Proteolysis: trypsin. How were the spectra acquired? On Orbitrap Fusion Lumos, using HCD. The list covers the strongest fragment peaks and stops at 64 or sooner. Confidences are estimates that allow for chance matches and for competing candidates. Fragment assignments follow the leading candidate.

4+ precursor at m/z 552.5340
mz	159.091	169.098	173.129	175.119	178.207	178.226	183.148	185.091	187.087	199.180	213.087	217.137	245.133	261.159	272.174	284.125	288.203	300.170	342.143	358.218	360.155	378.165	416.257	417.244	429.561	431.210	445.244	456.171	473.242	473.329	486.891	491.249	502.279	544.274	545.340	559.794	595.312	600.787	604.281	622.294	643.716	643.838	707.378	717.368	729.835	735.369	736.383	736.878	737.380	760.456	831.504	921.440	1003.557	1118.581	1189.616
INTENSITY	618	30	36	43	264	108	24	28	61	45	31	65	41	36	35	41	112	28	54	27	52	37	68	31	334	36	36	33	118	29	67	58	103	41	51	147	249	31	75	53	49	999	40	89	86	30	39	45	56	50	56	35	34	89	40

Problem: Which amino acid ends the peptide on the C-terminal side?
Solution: Arginine, R.

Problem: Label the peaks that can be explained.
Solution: 175.12 -> y1, 288.20 -> y2, 417.24 -> y3, 545.34 -> y4, 831.50 -> y7, 416.26 -> y7++, 1003.56 -> y9, 502.28 -> y9++, 1118.58 -> y10, 559.79 -> y10++, 1189.62 -> y11, 595.31 -> y11++, 643.84 -> y12++, 429.56 -> y12+++, 736.88 -> y13++, 378.17 -> b3, 491.25 -> b4, 622.29 -> b5, 735.37 -> b6, 213.09 -> b2-H2O, 360.16 -> b3-H2O, 473.24 -> b4-H2O, 604.28 -> b5-H2O, 717.37 -> b6-H2O, 707.38 -> a6, 169.10 -> internal PA, 217.14 -> internal LM-CO, 245.13 -> internal LM, 261.16 -> internal FL, 272.17 -> internal LW-CO, 284.13 -> internal PAD, 300.17 -> internal LW, 358.22 -> internal LML, 431.21 -> internal MLW, 456.17 -> internal PADGD, 159.09 -> imm(W), 737.38 -> y13++ isotope

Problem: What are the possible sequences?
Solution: ETFLMLWPADGDASKKELR (prob. 99%)

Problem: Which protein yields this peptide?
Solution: NTR domain-containing protein (EGK_10081, F7GQP7), residues 110 to 128; the same sequence is also encoded elsewhere (other genes: 1).

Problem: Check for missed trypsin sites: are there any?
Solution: Missed cleavages: 2; C-terminal to K15 and K16.